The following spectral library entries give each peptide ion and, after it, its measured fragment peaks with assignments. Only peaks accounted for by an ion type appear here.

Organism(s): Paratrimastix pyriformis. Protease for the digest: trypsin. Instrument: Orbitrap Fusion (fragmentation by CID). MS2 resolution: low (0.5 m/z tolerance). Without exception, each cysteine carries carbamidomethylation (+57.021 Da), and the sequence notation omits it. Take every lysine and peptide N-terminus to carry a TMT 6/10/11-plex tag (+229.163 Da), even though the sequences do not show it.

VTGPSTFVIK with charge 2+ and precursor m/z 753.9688
<peaks>
#1 1178.84	100 <y9>
#2 745.03	48 <precursor-H2O 2+>
#3 1018.73	47 <b8>
#4 1077.81	45 <y8>
#5 376.33	40 <y1>
#6 489.38	40 <y2>
#7 1020.69	37 <y7>
#8 329.33	34 <b1>
#9 1131.78	31 <b9>
#10 487.31	28 <b3>
#11 735.52	25 <y4>
#12 430.27	22 <b2>
#13 919.51	21 <b7>
#14 588.51	20 <y3>
#15 301.28	17 <a1>
#16 1179.67	11 <y9 isotope>
#17 772.37	11 <b6>
#18 836.52	10 <y5>
#19 377.45	8 <y1 isotope>
#20 1021.58	6 <y7 isotope>
#21 1132.76	6 <b9 isotope>
#22 891.60	5 <a7>
#23 990.72	4 <a8>
#24 901.51	4 <b7-H2O>
#25 923.49	4 <y6>
#26 1103.76	4 <a9>
#27 510.86	3 <y7 2+>
</peaks>
Confidence in the match: 99%

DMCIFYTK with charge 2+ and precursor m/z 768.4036
<peaks>
#1 787.44	100 <y4>
#2 640.36	79 <y3>
#3 636.24	74 <b3>
#4 749.46	70 <b4>
#5 896.44	67 <b5>
#6 376.36	61 <y1>
#7 1060.80	59 <y6>
#8 759.61	58 <precursor-H2O 2+>
#9 345.31	55 <b1>
#10 477.35	55 <y2>
#11 1059.61	52 <b6>
#12 1191.71	49 <y7>
#13 900.58	41 <y5>
#14 1160.70	30 <b7>
#15 721.32	27 <a4>
#16 476.23	27 <b2>
#17 608.45	16 <a3>
#18 868.44	11 <a5>
#19 1142.65	10 <b7-H2O>
#20 448.23	9 <a2>
#21 1031.59	9 <a6>
#22 788.59	9 <y4 isotope>
#23 1192.63	8 <y7 isotope>
#24 641.45	8 <y3 isotope>
#25 897.58	6 <b5 isotope>
#26 637.27	4 <b3 isotope>
</peaks>
Confidence in the match: 99%

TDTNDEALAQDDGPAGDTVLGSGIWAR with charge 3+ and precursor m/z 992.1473
<peaks>
#1 746.35	100 <y7>
#2 859.48	78 <y8>
#3 1089.59	70 <b8>
#4 1090.66	52 <b8 isotope>
#5 432.19	48 <y3>
#6 976.55	44 <b7>
#7 602.34	44 <y5>
#8 747.48	44 <y7 isotope>
#9 1115.43	41 <b20 2+>
#10 1160.72	41 <b9>
#11 1288.83	35 <b10>
#12 1231.72	30 <y12>
#13 1289.77	28 <b10 isotope>
#14 545.39	23 <y4>
#15 689.28	21 <y6>
#16 943.81	19 <y19 2+>
#17 977.55	17 <b7 isotope>
#18 905.32	17 <b6>
#19 603.48	15 <y5 isotope>
#20 1009.14	15 <b18 2+>
#21 700.31	14 <y14 2+>
#22 1403.67	14 <b11>
#23 433.29	13 <y3 isotope>
#24 958.58	12 <y9 or b17 2+>
#25 1000.26	12 <y20 2+ or b18-H2O 2+>
#26 1575.72	12 <b13>
#27 1401.15	12 <b26 2+>
#28 1071.58	11 <b8-H2O>
</peaks>
Confidence in the match: 99%